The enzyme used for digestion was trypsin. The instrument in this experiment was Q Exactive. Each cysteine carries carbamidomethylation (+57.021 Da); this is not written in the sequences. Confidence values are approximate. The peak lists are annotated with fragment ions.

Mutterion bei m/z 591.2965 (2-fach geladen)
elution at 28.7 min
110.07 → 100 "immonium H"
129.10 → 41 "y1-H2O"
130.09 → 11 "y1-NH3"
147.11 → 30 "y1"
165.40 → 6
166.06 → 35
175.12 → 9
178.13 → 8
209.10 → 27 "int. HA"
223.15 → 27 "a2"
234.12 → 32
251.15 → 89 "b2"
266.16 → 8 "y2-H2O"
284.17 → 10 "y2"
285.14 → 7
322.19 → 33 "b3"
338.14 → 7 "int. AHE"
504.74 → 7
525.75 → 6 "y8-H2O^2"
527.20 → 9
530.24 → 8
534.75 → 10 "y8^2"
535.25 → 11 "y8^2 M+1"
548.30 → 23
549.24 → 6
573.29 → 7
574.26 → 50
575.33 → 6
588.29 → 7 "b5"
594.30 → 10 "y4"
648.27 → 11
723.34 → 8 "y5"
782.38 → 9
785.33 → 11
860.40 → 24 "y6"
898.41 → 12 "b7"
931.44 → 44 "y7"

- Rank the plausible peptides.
  LHAHEYFHK (0.99)

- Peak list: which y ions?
  y1, y2, y4, y5, y6, y7 and y8.

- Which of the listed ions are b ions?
  b2, b3, b5 and b7.

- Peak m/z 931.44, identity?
  The signal at m/z 931.44 is annotated y7: the last 7 residues (AHEYFHK), charge 1+.